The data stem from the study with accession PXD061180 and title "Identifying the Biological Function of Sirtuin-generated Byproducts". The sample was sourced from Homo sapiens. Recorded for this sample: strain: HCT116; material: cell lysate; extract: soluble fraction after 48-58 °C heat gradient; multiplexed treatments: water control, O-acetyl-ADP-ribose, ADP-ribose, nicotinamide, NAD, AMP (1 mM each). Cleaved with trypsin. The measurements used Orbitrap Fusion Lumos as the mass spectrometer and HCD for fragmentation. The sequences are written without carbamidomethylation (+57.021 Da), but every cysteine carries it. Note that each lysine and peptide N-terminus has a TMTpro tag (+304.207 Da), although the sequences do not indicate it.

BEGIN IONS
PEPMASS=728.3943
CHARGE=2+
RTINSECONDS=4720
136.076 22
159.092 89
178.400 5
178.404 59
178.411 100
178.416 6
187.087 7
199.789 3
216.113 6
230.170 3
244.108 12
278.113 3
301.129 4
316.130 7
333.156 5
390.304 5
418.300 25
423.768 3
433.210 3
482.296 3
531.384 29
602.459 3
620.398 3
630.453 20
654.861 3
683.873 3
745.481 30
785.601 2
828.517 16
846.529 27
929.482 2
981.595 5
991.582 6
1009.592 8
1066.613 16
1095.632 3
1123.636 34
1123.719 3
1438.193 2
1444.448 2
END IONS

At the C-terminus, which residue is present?
A, alanine.

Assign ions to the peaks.
333.156: y_3
418.300: b_1
531.384: b_2
630.453: b_3
745.481: b_4
846.529: b_5
1009.592: b_6
1066.613: b_7
1123.636: b_8
828.517: b_5-H2O
991.582: b_6-H2O
390.304: a_1
602.459: a_3
981.595: a_6
216.113: int. GW-CO
244.108: int. GW
278.113: int. YGG
301.129: int. GGW
136.076: imm. Y
159.092: imm. W

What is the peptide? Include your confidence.
1) IIVDTYGGWGA (confidence 0.99)

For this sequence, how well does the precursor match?
Since the calculated m/z is 728.3938, the error works out to +0.7 ppm.

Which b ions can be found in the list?
b1, b2, b3, b4, b5, b6, b7 and b8.

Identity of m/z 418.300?
For m/z 418.300, the assignment is b_1: the first residue (I), charge 1+.